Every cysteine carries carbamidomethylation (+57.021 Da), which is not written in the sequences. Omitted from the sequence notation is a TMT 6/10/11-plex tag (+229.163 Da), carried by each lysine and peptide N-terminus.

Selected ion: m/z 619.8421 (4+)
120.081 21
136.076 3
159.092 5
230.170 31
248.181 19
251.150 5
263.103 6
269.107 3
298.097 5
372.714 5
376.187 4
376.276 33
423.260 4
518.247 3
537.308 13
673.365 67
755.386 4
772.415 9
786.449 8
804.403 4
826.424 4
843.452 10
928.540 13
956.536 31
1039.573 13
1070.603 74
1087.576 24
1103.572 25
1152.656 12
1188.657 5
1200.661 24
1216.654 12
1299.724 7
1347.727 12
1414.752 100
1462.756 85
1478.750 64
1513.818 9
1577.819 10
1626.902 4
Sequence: QRQ[+0.9840]EALM[+15.9949]LFDVLIHCK
Estimated probability: 0.85
Runners-up: Q[+0.9840]RQEALM[+15.9949]LFDVLIHCK (0.10)
Modifications: deamidation on Q3 and oxidation on M7; Chemical formula: C104[13C]8H184N26[15N]2O30S2; Monoisotopic mass: 2475.3384 Da; Precursor error: +0.4 ppm; Explained intensity: 63%; Residues whose order the peaks leave open: Q1-E4, F9-D10, H14-C15
Matched peaks (top candidate):
* 376.276 = y1
* 673.365 = y3
* 786.449 = y4
* 772.415 = b4
* 843.452 = b5
* 956.536 = b6
* 1103.572 = b7
* 1216.654 = b8
* 1478.750 = b10
* 1577.819 = b11
* 755.386 = b4-NH3
* 826.424 = b5-NH3
* 1039.573 = b7-CH4SO
* 1152.656 = b8-CH4SO
* 1299.724 = b9-CH4SO
* 1414.752 = b10-CH4SO
* 1513.818 = b11-CH4SO
* 1626.902 = b12-CH4SO
* 928.540 = a6
* 1188.657 = a8
* 376.187 = internal LFD
* 120.081 = imm(F)
* 230.170 = intact tag

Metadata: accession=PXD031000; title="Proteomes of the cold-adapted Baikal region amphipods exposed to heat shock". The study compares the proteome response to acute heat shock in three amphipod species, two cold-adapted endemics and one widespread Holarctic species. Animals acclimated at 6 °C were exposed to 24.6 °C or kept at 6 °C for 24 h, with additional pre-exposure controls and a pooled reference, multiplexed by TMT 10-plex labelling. The sample: organism: Gammarus lacustris; material: whole body; mixed conditions: heat shock (24.6 °C, 24 h), control 6 °C before and after exposition, pooled reference. Digestion: trypsin. The spectra were recorded on Q Exactive. Processing: isotope clusters collapsed and converted to charge 1; other peaks left as measured.